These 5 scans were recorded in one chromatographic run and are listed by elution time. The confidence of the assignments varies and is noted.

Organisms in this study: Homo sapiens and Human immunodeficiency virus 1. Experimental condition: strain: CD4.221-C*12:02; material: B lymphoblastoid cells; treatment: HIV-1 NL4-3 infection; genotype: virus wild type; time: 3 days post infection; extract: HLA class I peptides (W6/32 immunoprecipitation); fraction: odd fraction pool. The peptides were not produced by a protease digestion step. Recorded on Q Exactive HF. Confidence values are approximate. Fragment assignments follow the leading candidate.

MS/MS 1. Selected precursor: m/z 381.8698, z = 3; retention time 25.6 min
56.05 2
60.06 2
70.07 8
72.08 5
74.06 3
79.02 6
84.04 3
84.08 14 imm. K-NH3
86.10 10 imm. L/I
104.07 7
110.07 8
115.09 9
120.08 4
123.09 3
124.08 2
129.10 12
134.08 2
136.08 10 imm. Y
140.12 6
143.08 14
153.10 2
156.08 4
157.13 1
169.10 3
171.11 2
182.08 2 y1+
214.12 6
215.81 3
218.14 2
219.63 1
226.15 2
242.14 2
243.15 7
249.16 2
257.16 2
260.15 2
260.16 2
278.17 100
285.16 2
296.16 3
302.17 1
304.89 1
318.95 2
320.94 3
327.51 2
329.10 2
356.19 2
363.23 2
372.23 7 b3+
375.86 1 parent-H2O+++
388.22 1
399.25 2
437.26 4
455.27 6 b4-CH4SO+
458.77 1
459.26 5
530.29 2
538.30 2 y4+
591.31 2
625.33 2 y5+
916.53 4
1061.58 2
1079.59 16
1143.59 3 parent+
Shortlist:
1. RSKM[+15.9949]SLRSY | 0.75

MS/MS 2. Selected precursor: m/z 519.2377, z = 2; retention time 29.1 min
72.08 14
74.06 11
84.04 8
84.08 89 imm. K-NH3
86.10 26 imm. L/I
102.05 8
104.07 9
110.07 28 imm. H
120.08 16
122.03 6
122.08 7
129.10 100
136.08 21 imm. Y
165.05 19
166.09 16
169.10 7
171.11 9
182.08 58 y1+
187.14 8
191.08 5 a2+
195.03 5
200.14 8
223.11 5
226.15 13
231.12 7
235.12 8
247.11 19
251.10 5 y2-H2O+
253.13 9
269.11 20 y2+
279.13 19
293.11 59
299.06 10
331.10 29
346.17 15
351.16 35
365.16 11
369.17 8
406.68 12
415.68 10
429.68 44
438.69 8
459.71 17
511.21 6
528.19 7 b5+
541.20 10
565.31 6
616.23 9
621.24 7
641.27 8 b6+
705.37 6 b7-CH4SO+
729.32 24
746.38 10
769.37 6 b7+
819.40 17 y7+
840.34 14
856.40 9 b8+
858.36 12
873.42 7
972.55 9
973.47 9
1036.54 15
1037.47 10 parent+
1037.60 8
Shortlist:
1. M[+15.9949]AHGDLKSY | 0.80

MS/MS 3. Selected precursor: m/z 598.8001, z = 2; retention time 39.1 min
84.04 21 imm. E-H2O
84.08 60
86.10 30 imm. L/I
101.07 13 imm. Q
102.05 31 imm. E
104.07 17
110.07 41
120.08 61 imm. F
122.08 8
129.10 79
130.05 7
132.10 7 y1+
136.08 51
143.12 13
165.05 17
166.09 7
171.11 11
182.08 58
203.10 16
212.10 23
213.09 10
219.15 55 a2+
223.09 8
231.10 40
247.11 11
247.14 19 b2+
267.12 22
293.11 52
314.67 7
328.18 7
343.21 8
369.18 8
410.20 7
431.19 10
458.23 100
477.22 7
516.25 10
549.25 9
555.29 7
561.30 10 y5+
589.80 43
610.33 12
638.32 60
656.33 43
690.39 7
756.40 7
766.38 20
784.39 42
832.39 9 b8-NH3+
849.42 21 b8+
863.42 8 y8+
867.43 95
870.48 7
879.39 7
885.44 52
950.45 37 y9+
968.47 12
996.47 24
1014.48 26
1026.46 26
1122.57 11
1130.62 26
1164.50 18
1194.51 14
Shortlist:
1. FVSSSQGRSEL | 0.85
Intensity explained: 20%

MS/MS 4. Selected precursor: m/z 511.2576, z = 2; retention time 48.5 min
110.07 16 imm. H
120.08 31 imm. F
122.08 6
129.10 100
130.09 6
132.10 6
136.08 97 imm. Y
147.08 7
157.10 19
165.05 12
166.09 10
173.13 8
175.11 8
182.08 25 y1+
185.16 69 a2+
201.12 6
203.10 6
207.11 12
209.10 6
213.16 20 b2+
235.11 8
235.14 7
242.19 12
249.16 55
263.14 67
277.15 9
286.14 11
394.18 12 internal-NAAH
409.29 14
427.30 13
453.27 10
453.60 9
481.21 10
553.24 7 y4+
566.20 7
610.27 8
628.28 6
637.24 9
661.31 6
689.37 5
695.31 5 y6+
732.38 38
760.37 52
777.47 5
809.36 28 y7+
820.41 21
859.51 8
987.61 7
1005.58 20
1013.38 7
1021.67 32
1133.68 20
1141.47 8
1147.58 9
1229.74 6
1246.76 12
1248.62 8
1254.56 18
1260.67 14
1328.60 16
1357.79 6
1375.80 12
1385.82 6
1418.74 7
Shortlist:
1. VINAAHSFY | 0.85
Intensity explained: 28%

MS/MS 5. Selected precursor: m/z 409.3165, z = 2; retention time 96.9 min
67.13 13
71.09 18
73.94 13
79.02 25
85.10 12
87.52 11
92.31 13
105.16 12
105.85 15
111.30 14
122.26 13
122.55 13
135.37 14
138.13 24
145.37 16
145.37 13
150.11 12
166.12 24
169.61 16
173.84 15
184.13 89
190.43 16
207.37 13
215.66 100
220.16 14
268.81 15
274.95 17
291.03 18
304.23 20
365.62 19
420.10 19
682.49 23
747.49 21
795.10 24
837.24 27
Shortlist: no peptide assigned